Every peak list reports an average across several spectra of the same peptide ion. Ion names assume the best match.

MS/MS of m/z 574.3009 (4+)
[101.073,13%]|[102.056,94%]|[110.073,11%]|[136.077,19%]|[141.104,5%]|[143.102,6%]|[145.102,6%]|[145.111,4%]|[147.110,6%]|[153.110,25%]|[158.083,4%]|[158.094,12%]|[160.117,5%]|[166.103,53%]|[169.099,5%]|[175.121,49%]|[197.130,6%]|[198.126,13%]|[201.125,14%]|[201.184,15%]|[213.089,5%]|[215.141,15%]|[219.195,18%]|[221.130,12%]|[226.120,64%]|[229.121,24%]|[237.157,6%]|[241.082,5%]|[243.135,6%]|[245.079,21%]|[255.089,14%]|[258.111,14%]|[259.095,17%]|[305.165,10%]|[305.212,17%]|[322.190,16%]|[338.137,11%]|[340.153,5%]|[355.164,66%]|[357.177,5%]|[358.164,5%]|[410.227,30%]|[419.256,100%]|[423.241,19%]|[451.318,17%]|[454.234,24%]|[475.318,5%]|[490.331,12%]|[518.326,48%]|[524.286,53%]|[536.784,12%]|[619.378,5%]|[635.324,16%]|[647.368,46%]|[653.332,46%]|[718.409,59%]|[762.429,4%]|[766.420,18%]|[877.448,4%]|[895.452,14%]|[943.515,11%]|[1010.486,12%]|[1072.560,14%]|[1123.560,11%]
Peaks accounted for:
  175.121 y1
  322.190 y2
  423.241 y3
  524.286 y4
  653.332 y5
  766.420 y6
  895.452 y7
  1010.486 y8
  1123.560 y9
  419.256 b1
  518.326 b2
  647.368 b3
  718.409 b4
  943.515 b6
  1072.560 b7
  158.094 y1-NH3
  305.165 y2-NH3
  635.324 y5-H2O
  877.448 y7-H2O
  490.331 a2
  619.378 a3
  141.104 int. AP-CO
  169.099 int. AP
  198.126 int. PQ-CO
  201.125 int. VE-CO
  215.141 int. EL-CO
  226.120 int. PQ
  229.121 int. VE
  243.135 int. EL
  245.079 int. DE
  258.111 int. QE
  340.153 int. IDE-H2O
  355.164 int. PQE
  357.177 int. QEV
  358.164 int. IDE
  454.234 int. PQEV
  101.073 immonium Q
  102.056 immonium E
  305.212 intact tag
Proposed peptides: {"(itraq8)-NVEAPQEVIDELETTFR": 0.99}
Theoretical neutral mass: 2293.1745 Da | Matched intensity: 76% | Cleavages seen: 15 of 16 | Protein's organism: Escherichia coli | Residues whose order the peaks leave open: P5-Q6

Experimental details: The sample analysed here came from Escherichia coli. Precursors were fragmented using HCD.